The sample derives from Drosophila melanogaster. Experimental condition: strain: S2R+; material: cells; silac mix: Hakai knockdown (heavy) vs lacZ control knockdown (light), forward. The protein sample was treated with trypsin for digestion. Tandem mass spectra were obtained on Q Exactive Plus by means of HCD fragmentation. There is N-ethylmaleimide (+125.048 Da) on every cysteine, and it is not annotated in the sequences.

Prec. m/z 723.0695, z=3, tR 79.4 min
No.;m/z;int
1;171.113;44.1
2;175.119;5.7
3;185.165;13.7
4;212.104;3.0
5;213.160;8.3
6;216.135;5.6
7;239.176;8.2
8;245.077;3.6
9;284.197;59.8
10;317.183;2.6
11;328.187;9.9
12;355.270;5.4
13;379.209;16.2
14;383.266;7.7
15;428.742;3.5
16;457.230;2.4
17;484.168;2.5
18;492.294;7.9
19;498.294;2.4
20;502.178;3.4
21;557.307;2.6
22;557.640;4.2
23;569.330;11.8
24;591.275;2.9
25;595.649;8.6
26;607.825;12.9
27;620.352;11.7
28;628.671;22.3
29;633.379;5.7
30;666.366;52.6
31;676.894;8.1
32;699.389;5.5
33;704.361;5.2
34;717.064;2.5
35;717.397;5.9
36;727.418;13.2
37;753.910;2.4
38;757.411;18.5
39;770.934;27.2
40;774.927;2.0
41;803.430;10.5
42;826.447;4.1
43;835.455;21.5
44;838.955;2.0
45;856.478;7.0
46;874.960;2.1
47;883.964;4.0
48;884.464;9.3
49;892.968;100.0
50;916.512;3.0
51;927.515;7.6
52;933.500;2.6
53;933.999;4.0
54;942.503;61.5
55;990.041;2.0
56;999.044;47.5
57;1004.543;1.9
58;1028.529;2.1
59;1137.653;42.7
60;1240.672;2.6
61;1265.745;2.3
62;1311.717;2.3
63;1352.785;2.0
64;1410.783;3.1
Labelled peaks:
b2 171.113
y1 175.119
internal VL-CO 185.165
internal VL 213.160
internal SK 216.135
internal DE 245.077
b3 284.197
internal TSK 317.183
internal LVD 328.187
a4 355.270
y6++ 379.209
b4 383.266
y7++ 428.742
internal LVDE 457.230
y4 492.294
b5 498.294
y10++ 569.330
y5 620.352
y17+++ 628.671
y11++ 633.379
y18+++ 666.366
y12++ 676.894
y19+++ 699.389
prec-H2O+++ 717.064
prec-NH3+++ 717.397
y13++ 727.418
y6 757.411
y14++ 770.934
y15-H2O++ 826.447
y15++ 835.455
y7 856.478
y16-H2O++ 883.964
y16-NH3++ 884.464
y16++ 892.968
y8 927.515
y17-H2O++ 933.500
y17-H2O++ M+1 933.999
y17++ 942.503
y18-H2O++ 990.041
y18++ 999.044
y10 1137.653
b12 1240.672
y11 1265.745
b13 1311.717
y12 1352.785
b14 1410.783
Leading candidate: AVLVDESTSKPLAVHQAFVR
Probability correct: 99%
Modifications: none
Chemical formula: C97H159N27O29
Theoretical neutral mass: 2166.1797 Da
Mass error: +3.2 ppm
Share of listed intensity explained: 90%
Bonds covered: 16 of 19
Protein: Dolichyl-diphosphooligosaccharide--protein glycosyltransferase subunit 2 (OstDelta, Q7K110)
Location: 420-439
Organism: Drosophila melanogaster
Neutral mass: 2166.187 Da
Order taken from the database: P11-L12, A17-V19